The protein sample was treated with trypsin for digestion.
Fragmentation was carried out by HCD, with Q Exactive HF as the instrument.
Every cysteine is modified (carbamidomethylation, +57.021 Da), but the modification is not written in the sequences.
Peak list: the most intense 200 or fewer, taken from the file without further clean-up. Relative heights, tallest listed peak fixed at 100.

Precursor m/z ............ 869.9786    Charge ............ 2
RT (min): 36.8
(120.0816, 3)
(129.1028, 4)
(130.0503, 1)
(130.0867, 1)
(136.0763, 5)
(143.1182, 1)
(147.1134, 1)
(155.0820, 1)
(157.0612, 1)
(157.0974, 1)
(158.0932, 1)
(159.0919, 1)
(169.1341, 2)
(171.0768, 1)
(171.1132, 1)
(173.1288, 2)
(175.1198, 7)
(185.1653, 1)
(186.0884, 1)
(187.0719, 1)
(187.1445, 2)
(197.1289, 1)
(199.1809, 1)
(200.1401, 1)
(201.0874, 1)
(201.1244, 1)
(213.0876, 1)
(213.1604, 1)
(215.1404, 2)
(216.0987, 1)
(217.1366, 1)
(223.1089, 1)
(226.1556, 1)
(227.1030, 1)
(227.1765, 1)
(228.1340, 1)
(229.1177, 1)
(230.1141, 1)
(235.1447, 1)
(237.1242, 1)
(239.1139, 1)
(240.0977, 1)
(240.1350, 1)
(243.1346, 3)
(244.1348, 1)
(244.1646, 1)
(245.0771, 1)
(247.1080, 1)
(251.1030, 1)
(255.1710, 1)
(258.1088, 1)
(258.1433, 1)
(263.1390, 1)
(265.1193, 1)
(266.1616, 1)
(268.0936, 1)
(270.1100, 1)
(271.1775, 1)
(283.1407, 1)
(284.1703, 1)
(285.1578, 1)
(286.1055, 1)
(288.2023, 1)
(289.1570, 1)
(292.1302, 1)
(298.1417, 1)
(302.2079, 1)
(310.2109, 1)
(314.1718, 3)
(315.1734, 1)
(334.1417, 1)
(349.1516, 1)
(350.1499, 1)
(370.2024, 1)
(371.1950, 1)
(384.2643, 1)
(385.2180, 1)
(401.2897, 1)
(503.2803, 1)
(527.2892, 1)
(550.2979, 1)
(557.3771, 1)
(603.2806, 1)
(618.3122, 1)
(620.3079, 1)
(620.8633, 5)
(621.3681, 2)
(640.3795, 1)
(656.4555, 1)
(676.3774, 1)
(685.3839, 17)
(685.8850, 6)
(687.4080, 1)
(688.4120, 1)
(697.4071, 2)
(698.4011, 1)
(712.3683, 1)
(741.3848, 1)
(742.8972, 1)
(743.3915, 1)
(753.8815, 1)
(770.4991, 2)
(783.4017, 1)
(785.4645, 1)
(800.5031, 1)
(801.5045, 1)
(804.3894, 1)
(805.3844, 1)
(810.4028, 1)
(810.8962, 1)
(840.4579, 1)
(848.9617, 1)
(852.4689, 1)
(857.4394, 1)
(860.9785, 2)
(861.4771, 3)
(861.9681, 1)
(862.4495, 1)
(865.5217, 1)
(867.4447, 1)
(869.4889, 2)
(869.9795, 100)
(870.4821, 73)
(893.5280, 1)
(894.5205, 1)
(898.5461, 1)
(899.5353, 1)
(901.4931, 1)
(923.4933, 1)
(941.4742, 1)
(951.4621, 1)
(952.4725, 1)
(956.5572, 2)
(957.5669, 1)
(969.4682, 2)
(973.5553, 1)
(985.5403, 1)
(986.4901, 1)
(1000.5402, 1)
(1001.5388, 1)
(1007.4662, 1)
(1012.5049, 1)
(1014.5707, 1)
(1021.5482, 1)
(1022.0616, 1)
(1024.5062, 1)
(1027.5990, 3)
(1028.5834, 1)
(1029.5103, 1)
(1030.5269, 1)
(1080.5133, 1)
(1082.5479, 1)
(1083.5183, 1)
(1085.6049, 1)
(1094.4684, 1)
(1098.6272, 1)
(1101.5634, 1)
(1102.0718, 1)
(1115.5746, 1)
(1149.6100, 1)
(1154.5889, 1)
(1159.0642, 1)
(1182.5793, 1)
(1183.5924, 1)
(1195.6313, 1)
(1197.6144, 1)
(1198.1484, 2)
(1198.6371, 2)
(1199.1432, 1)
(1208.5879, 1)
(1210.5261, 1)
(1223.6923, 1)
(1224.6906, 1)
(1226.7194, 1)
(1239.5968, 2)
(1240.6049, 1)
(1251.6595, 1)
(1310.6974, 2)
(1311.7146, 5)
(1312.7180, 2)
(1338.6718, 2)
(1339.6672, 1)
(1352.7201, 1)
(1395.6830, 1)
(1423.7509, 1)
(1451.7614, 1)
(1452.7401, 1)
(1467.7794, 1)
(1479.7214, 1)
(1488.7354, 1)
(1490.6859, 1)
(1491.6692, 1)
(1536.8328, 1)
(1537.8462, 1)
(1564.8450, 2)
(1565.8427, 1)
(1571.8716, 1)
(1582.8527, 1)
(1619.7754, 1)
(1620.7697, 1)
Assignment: (fo)-LLDEGRAGENVGVLLR (prob. 75%)
Peak identities: 869.9795 is prec 2+; 870.4821 is prec 2+ M+1; 685.3839 is y13 2+; 175.1198 is y1; 685.8850 is y13 2+ M+1; 620.8633 is y12 2+; 129.1028 is int(VG-CO); 1027.5990 is y10; 861.4771 is prec-H2O 2+ M+1; 860.9785 is prec-H2O 2+; 956.5572 is y9; 1338.6718 is b13; 1239.5968 is b12; 969.4682 is b9; 770.4991 is y7; 621.3681 is y12 2+ M+1; 1564.8450 is b15; 712.3683 is b6; 1223.6923 is y12-NH3; 1083.5183 is b10; 201.1244 is int(LD-CO); 158.0932 is y1-NH3; 1451.7614 is b14; 255.1710 is b2; 899.5353 is y8; 1339.6672 is b13 M+1; 384.2643 is y3-NH3; 271.1775 is y2-NH3; 185.1653 is int(VL-CO); 557.3771 is y5; 370.2024 is b3; 957.5669 is y9 M+1; 227.1765 is a2; 401.2897 is y3; 676.3774 is y13-H2O 2+; 258.1088 is int(AGE); 620.3079 is b12 2+; 288.2023 is y2; 1565.8427 is b15 M+1; 245.0771 is int(DE); 951.4621 is b9-H2O; 213.1604 is int(VL); 240.0977 is int(AGE-H2O); 1352.7201 is y13-NH3; 742.8972 is y14 2+; 1240.6049 is b12 M+1; 157.0974 is int(VG); 1224.6906 is y12-NH3 M+1; 952.4725 is b9-H2O M+1; 1182.5793 is b11; 1183.5924 is b11 M+1; 229.1177 is int(LD); 1467.7794 is y14-NH3; 941.4742 is a9; 187.0719 is int(EG); 783.4017 is b7; 656.4555 is y6; 1154.5889 is a11